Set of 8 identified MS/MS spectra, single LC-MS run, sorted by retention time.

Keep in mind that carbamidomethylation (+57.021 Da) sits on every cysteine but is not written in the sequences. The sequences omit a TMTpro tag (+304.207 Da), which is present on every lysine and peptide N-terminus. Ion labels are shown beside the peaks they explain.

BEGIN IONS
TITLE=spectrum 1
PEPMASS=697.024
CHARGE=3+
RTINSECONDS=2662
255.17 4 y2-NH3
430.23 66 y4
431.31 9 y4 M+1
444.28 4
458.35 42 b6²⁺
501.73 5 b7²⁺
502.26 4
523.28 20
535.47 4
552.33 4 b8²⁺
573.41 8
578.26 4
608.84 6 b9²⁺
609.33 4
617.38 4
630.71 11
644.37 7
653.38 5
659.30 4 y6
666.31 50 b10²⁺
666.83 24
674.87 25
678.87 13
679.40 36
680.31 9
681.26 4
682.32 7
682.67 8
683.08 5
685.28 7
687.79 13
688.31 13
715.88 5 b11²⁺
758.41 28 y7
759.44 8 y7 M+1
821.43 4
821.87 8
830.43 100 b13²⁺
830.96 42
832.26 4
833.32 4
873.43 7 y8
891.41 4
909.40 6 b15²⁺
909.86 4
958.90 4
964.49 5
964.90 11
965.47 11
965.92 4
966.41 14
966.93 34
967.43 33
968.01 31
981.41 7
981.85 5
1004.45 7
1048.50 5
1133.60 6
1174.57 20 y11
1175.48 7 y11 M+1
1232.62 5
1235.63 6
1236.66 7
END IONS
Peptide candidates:
#1 RPGGQDSTLDVNDTGPR | 99%
Protein's organism: Streptomyces formicae | Measured neutral mass: 2088.050 Da

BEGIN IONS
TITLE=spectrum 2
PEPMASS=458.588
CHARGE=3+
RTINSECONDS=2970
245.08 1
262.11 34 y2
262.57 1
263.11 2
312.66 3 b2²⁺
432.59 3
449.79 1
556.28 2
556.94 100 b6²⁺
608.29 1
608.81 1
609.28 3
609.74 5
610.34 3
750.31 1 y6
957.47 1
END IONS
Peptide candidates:
#1 YRPYLDSR | 90%
Measured neutral mass: 1372.742 Da

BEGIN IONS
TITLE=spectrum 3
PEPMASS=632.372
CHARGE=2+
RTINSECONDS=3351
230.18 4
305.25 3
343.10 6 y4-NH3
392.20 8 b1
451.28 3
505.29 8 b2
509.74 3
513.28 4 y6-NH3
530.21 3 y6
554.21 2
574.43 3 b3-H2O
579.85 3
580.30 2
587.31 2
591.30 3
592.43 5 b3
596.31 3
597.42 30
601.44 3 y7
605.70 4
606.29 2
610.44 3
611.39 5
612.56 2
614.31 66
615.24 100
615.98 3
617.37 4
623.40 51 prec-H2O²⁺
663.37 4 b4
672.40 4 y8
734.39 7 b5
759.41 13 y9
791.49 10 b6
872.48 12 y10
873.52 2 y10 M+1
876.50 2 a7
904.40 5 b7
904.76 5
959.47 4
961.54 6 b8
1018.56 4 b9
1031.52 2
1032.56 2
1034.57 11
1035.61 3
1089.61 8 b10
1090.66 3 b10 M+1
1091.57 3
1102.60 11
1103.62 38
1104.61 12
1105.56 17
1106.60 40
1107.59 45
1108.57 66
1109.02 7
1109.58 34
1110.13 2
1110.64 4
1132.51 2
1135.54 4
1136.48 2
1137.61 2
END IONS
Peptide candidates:
#1 SLSAAGLGGAR | 99%
Protein's organism: Streptomyces formicae | Measured neutral mass: 1262.729 Da

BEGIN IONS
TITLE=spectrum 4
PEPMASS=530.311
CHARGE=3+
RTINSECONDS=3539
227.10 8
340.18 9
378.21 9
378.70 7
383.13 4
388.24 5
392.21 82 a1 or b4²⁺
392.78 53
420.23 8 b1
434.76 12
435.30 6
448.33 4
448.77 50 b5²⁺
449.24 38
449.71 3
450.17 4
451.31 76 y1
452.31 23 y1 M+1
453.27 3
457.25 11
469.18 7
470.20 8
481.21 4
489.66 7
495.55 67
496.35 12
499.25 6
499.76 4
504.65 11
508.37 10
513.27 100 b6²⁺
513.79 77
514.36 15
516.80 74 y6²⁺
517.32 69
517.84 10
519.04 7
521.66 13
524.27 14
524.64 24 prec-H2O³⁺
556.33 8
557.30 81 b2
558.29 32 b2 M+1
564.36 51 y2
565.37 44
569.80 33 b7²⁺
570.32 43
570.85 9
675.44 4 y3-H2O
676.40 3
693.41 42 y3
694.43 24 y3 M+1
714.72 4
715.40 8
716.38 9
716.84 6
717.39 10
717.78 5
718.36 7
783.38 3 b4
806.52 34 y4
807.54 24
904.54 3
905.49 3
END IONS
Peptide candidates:
#1 DHPEIELK | 99%
Measured neutral mass: 1587.911 Da

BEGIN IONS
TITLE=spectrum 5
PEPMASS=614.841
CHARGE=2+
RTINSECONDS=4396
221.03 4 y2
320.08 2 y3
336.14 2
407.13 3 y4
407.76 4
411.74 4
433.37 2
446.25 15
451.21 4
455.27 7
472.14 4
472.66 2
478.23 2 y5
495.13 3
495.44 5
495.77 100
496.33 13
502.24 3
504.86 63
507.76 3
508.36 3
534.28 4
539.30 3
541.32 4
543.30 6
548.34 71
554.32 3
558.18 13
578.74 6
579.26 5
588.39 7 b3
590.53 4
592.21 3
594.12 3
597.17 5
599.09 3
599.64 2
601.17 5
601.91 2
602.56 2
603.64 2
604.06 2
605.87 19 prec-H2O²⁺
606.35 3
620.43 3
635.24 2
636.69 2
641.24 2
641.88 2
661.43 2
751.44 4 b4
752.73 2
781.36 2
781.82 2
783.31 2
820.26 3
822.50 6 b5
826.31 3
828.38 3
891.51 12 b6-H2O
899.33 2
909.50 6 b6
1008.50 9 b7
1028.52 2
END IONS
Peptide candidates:
#1 VLAYASVSD | 90%
Protein's organism: Streptomyces formicae | Measured neutral mass: 1227.667 Da

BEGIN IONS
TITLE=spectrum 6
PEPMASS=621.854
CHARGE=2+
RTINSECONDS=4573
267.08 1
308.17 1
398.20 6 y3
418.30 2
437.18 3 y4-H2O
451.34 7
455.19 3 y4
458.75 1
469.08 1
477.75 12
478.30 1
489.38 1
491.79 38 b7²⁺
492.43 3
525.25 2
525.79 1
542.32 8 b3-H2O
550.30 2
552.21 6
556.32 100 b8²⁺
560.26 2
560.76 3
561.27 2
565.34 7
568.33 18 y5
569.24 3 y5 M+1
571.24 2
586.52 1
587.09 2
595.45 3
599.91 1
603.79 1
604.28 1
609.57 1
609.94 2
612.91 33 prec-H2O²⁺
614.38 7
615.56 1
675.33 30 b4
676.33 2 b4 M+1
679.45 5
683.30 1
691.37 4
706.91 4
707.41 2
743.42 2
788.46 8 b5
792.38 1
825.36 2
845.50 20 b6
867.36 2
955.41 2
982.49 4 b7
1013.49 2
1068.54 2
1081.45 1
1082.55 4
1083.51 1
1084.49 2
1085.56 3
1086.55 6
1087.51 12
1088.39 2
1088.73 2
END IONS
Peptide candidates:
#1 LAADLGHEL | 99%
Protein's organism: Streptomyces formicae | Measured neutral mass: 1241.693 Da

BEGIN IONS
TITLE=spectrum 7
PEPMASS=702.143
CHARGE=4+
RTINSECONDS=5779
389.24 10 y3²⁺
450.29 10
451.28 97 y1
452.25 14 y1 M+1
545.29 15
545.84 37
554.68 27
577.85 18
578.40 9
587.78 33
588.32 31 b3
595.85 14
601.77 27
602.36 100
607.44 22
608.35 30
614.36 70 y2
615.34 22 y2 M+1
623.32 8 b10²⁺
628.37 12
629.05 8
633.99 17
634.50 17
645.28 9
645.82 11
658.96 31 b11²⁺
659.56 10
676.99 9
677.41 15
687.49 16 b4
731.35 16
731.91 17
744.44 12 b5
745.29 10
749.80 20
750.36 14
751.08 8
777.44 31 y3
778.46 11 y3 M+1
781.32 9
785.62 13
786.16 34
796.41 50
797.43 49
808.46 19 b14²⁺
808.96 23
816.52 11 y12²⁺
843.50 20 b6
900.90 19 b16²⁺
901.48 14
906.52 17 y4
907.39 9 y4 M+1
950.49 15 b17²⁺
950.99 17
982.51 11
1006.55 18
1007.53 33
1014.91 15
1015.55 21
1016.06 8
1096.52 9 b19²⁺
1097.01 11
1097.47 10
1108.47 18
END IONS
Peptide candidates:
#1 VAIVGVGNCAASLVQGVEYYK | 99%
Measured neutral mass: 2804.543 Da

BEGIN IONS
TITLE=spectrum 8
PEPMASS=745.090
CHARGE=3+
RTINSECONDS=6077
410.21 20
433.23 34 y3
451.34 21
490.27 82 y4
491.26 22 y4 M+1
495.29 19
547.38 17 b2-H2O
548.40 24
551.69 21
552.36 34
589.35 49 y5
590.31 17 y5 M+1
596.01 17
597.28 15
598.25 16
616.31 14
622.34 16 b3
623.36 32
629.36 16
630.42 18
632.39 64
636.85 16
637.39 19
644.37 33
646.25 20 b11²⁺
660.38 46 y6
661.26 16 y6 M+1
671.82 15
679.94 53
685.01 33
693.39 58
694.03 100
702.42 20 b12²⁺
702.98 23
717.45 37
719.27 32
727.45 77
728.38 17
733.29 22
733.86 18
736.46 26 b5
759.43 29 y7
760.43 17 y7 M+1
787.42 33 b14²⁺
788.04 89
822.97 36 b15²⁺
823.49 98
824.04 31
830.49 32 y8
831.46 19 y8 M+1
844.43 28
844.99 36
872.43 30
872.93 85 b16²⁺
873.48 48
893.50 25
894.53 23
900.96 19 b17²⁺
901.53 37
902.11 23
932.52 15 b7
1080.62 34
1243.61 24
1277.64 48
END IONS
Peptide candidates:
#1 LFGGGPVGLSTLAVAVGEER | 90%
Protein's organism: Streptomyces formicae | Measured neutral mass: 2232.248 Da

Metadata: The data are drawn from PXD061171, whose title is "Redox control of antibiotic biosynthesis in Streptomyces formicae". The sample comes from Streptomyces formicae. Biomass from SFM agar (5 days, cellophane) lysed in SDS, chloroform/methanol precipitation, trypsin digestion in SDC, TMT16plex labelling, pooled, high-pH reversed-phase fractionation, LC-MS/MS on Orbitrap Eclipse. Conditions of this sample: material: whole-cell biomass; medium: SFM agar; time: 5 days growth. Digestion was done with trypsin. Instrument: Orbitrap Eclipse; fragmentation: CID. Fragment masses are of low resolution, good to about 0.5 m/z.